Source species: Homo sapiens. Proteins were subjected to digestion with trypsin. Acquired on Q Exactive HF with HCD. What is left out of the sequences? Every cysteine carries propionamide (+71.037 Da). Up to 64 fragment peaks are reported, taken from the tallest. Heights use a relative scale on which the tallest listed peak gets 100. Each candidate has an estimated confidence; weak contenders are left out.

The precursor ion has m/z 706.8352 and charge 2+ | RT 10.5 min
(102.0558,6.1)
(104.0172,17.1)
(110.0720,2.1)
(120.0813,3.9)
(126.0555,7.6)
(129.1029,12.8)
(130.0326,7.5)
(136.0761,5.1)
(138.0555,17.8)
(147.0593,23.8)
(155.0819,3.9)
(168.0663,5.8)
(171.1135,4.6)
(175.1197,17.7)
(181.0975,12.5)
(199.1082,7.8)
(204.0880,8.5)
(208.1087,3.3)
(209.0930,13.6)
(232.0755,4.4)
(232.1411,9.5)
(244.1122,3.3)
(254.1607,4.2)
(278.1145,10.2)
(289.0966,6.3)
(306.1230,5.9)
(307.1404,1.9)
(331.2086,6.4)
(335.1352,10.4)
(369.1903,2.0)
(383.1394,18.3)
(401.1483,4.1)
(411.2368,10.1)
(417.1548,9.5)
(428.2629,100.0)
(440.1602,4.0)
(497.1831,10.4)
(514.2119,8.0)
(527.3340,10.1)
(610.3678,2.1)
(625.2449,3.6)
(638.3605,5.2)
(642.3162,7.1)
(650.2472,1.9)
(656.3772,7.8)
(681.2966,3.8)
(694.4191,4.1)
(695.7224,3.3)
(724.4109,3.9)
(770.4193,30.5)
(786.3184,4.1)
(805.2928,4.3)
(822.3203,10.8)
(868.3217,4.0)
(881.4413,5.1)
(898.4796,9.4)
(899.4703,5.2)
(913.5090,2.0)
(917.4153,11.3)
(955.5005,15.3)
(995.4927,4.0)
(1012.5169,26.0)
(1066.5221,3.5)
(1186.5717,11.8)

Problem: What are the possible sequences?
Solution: EPCGGQNT[Formyl]VPGVR
Confidence in the match: highly likely
Other contenders: none close

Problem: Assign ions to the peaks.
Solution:
102.0558,a(1)
155.0819,internal PG
175.1197,y(1)
199.1082,a(2)
209.0930,b(2)-H2O
232.0755,internal CG
289.0966,internal CGG
331.2086,y(3)
383.1394,b(3)-H2O
401.1483,b(3)
411.2368,y(4)-NH3
417.1548,internal CGGQ
428.2629,y(4)
440.1602,b(4)-H2O
497.1831,b(5)-H2O
514.2119,internal PCGGQ
527.3340,y(5)
625.2449,b(6)-H2O
638.3605,y(6)-H2O
642.3162,y(12)²⁺
656.3772,y(6)
770.4193,y(7)
868.3217,b(8)-H2O
881.4413,y(8)-NH3
898.4796,y(8)
955.5005,y(9)
995.4927,y(10)-NH3
1012.5169,y(10)
1186.5717,y(11)

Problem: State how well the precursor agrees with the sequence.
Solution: +3.1 ppm, based on a calculated m/z of 706.8330.

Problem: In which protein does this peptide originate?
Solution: Hyaluronan and proteoglycan link protein 1 (HAPLN1, P10915), residues 224 to 236.

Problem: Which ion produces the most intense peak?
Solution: For m/z 428.2629, the assignment is y(4): the last 4 residues (PGVR), charge 1+.